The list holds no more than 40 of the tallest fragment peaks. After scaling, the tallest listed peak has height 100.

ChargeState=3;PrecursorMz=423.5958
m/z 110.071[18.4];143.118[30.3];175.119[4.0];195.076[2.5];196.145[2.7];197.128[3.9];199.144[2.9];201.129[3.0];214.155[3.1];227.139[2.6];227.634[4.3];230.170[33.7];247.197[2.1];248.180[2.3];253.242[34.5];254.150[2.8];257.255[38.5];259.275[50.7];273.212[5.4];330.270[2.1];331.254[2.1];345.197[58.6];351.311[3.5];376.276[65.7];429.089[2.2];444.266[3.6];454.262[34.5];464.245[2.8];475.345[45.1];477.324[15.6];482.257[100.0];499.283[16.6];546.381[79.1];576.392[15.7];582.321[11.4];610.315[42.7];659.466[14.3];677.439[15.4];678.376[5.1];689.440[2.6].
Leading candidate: [TMT6plex]-DHQIAVK[TMT6plex]
How sure: firm, 99%
Molecular formula: C51[13C]8H99N13[15N]2O15
Calculated mass: 1267.7654 Da
Error: +0.1 ppm
Backbone bonds with an ion: 6 of 6
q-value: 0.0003
Neutral mass: 1267.766 Da
Order not shown by the fragments: none
Fragment ions:
b2: 482.26
y3: 546.38
y1: 376.28
b1: 345.20
y2: 475.35
b3: 610.32
a2: 454.26
whole tag: 230.17
imm(H): 110.07
y4: 659.47
a3: 582.32
b2-H2O: 464.25

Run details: Source species: Mytilus galloprovincialis. Sample conditions: run type: fraction series; material: gills; mixed conditions: control, solvent control (acetone) and TDCPP 10 µg/L at 7 and 28 days; extract: high pH reversed-phase peptide fraction; fraction: fraction 4. Proteolytic enzyme: trypsin. Spectra were acquired on LTQ Orbitrap Elite.